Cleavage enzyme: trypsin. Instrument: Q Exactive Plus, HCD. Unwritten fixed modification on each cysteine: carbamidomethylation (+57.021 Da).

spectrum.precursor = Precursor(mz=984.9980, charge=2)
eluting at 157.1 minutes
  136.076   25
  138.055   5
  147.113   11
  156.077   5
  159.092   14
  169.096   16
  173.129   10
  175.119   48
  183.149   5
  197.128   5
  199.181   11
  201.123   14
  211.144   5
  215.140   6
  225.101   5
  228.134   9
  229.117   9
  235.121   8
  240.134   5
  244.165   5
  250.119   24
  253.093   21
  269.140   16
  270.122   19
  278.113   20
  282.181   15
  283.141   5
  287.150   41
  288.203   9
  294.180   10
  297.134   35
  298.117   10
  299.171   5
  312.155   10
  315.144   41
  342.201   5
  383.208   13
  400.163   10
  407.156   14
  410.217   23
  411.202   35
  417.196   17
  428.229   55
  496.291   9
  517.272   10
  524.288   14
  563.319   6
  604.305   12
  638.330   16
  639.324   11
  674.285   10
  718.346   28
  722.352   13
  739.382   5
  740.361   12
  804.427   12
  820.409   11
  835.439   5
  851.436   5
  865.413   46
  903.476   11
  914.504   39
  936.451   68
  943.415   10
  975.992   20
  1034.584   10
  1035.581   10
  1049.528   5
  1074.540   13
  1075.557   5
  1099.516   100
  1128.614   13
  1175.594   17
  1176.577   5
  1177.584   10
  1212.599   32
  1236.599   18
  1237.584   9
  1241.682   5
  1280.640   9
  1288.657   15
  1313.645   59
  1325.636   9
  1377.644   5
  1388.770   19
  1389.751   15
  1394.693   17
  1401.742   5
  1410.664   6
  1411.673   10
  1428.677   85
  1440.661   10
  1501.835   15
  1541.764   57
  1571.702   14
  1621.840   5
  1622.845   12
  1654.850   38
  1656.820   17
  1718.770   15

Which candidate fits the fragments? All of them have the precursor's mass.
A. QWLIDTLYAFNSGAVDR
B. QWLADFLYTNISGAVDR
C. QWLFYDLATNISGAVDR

Answer: A
Matched fragment ions of the b and y series: 14 for A, 7 for B and 8 for C.

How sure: confident, 99%
Interpreted peaks: y(10) at 1099.516; y(13) at 1428.677; y(9) at 936.451; y(12) at 1313.645; y(14) at 1541.764; b(3) at 428.229; y(1) at 175.119; y(8) at 865.413; a(2) at 287.150; b(2) at 315.144; y(15) at 1654.850; b(3)-NH3 at 411.202; b(2)-H2O at 297.134; y(11) at 1212.599; y(7) at 718.346; immonium Y at 136.076; b(3)-H2O at 410.217; prec-H2O²⁺ at 975.992; b(5)-H2O at 638.330; immonium W at 159.092; b(4)-NH3 at 524.288; internal ID-CO at 201.123; y(6) at 604.305; b(6)-NH3 at 740.361; y(5) at 517.272; b(2)-NH3 at 298.117; y(13)-H2O M+1 at 1411.673; internal ID at 229.117; internal GAV at 228.134; internal TL at 215.140; y(13)-H2O at 1410.664; b(6)-H2O at 739.382; internal LID at 342.201; internal TL-H2O at 197.128